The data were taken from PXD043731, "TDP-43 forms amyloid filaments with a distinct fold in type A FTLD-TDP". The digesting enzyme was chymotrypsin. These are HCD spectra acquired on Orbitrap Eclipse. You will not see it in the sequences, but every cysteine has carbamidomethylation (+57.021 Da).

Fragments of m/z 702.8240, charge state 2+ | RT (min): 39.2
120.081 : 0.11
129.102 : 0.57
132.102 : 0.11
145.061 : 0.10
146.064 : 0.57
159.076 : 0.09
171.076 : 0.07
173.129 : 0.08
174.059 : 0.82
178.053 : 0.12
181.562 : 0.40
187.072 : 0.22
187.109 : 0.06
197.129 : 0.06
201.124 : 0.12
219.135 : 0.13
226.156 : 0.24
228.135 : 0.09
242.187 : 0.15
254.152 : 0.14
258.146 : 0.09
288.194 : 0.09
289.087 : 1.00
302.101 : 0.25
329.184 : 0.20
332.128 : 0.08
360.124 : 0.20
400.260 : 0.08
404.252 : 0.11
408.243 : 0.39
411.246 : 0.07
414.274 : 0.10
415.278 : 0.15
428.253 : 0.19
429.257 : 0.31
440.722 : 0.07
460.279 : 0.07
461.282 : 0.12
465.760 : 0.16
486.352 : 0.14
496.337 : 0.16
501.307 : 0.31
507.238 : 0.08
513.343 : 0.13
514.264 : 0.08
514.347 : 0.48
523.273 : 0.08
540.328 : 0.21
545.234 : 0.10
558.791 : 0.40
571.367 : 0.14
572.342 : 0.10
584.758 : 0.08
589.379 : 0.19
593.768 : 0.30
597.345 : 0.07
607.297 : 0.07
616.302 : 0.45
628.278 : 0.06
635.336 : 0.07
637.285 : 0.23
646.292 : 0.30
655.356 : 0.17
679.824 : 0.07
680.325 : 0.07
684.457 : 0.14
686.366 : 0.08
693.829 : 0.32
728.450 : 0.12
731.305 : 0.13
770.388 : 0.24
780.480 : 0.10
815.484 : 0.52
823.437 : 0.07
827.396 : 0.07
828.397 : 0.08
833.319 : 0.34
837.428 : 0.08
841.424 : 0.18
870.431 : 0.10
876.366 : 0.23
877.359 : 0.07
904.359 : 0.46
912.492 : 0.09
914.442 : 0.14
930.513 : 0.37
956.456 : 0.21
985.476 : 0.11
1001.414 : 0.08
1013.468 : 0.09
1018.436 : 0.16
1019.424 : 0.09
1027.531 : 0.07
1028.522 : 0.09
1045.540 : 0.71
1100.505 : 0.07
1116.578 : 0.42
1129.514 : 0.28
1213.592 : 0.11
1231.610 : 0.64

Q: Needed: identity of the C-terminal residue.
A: L/I = leucine or isoleucine.

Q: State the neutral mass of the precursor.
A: Take the m/z, subtract 1.00728, multiply what remains by 2, and you get 1403.633 Da.

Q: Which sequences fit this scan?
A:
1. [Acetyl]-MDADDSRAPKGSL (99%)

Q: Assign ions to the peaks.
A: y(1) 132.102, internal-GS 145.061, a(1) 146.064, internal-DA-CO 159.076, b(1) 174.059, internal-DA 187.072, y(2)-H2O 201.124, y(2) 219.135, internal-PK 226.156, y(3)-H2O 258.146, b(2) 289.087, internal-DAD 302.101, a(3) 332.128, b(3) 360.124, y(4) 404.252, y(8)++ 408.243, y(9)++ 465.760, y(5) 501.307, y(10)-H2O++ 514.264, y(10)++ 523.273, y(11)++ 558.791, y(6) 572.342, b(11)-H2O++ 584.758, b(11)++ 593.768, y(12)-H2O++ 607.297, y(12)++ 616.302, b(12)-H2O++ 628.278, b(12)++ 637.285, prec-H2O++ 693.829, y(7) 728.450, y(8) 815.484, b(7) 833.319, a(8) 876.366, b(8) 904.359, y(9)-H2O 912.492, y(9) 930.513, b(9) 1001.414, y(10)-H2O 1027.531, y(10)-NH3 1028.522, y(10) 1045.540, y(11) 1116.578, b(10) 1129.514, y(12)-H2O 1213.592, y(12) 1231.610

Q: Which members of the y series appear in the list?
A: y1, y2, y4, y5, y6, y7, y8, y9, y10, y11 and y12.

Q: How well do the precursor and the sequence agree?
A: Taking 702.8248 as the calculated m/z, the error equals -1.2 ppm.

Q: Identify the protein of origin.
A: ATP-dependent 6-phosphofructokinase, platelet type (PFKP, Q01813), residues 1 to 13.